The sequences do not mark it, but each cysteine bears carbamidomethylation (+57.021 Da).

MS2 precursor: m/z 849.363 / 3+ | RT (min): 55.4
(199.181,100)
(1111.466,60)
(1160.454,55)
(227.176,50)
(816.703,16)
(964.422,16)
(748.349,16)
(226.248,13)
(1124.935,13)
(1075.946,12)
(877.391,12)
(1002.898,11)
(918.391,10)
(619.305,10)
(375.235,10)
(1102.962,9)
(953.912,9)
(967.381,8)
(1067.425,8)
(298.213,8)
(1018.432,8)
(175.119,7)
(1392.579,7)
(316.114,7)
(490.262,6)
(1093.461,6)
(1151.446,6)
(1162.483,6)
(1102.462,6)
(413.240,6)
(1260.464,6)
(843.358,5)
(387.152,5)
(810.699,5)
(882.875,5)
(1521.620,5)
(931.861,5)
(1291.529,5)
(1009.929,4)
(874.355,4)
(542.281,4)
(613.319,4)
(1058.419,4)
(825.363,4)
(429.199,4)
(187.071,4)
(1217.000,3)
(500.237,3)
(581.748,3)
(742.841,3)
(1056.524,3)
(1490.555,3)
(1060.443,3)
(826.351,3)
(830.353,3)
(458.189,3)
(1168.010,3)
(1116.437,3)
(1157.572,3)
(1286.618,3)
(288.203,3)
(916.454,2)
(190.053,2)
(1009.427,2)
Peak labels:
y(1) 175.119
y(2) 288.203
y(3) 375.235
y(4) 490.262
y(5) 619.305
y(6) 748.349
y(7) 877.391
y(8) 964.422
y(9) 1093.461
y(10) 1260.464
y(12) 1490.555
y(14)²⁺ 874.355
y(15)²⁺ 931.861
y(16)²⁺ 967.381
y(17)²⁺ 1002.898
y(18)²⁺ 1067.425
y(19)²⁺ 1124.935
y(20)²⁺ 1160.454
y(21)²⁺ 1217.000
b(2) 227.176
b(3) 298.213
b(4) 413.240
b(5) 542.281
b(6) 613.319
b(10) 1056.524
b(11) 1157.572
b(12) 1286.618
y(10)-H3PO4 1162.483
y(10)-H3PO4²⁺ 581.748
y(11)-H3PO4 1291.529
y(12)-H3PO4 1392.579
y(13)-H3PO4 1521.620
y(14)-H3PO4²⁺ 825.363
y(15)-H3PO4²⁺ 882.875
y(16)-H3PO4²⁺ 918.391
y(17)-H3PO4²⁺ 953.912
y(18)-H3PO4²⁺ 1018.432
y(18)-H2O²⁺ 1058.419
y(19)-H3PO4²⁺ 1075.946
y(20)-H3PO4²⁺ 1111.466
y(20)-H2O²⁺ 1151.446
y(21)-H3PO4²⁺ 1168.010
b(14)-H3PO4²⁺ 742.841
a(2) 199.181
p-H3PO4³⁺ 816.703
p-H2O³⁺ 843.358
int. AD 187.071
int. ADE 316.114
int. ADEA 387.152
int. IADE 429.199
Hits:
* LIADEAADKETES[Phospho]ESEEEDSLR (secure)
Chemical formula: C99H161N26O50P | Theoretical neutral mass: 2545.0592 Da | Explained intensity: 90% | Bonds covered: 20 of 21 | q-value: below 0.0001 | Observed mass: 2545.067 Da

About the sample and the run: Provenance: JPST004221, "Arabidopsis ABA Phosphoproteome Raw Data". The sample comes from Arabidopsis thaliana. Proteins were proteolysed with trypsin. The mass spectrometer used was Q Exactive, with HCD as the fragmentation method.